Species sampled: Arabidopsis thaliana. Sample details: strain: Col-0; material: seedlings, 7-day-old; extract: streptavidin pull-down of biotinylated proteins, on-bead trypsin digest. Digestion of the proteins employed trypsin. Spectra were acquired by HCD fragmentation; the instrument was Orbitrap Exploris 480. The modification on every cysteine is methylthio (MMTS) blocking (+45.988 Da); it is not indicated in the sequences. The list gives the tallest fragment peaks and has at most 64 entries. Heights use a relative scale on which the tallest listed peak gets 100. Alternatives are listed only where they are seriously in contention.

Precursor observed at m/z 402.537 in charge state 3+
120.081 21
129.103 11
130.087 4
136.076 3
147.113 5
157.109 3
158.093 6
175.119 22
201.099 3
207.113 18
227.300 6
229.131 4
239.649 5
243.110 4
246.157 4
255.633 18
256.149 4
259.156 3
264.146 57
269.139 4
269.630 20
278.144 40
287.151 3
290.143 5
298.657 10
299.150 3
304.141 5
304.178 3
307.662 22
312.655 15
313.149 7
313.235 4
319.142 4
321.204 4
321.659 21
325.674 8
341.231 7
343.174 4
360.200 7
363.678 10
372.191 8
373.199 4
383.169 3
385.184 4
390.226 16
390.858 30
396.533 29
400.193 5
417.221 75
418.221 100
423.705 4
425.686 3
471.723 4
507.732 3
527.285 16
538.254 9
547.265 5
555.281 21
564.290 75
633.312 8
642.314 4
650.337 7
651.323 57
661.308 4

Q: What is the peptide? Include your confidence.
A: RFNHSFGNAR
Assignment confidence: high, 99%

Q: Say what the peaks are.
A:
mz,ion
120.081,F immonium
157.109,y1-H2O
158.093,y1-NH3
175.119,y1
201.099,b3-NH3++
229.131,y2-NH3
243.110,int GNA
246.157,y2
269.139,b4-H2O++
269.630,b4-NH3++
278.144,b4++
287.151,b2-NH3
304.178,b2
312.655,b5-H2O++
313.149,b5-NH3++
319.142,int FGN
321.659,b5++
343.174,y3-NH3
360.200,y3
390.226,a3
396.533,prec-H2O+++
400.193,y4-NH3
417.221,y4
418.221,b3
423.705,b7++
471.723,b8-H2O++
507.732,b9-NH3++
527.285,a4
538.254,b4-NH3
547.265,y5-NH3
555.281,b4
564.290,y5
633.312,y6-H2O
642.314,b5
651.323,y6

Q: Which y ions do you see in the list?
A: y1, y2, y3, y4, y5 and y6.

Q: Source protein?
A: Small ribosomal subunit protein bTHXc (RPS31, O80439), residues 67 to 76; number of other genes with the same peptide: 2.

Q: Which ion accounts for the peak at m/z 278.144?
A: The annotation at m/z 278.144 is b4++, which stands for the first 4 residues (RFNH), charge 2+.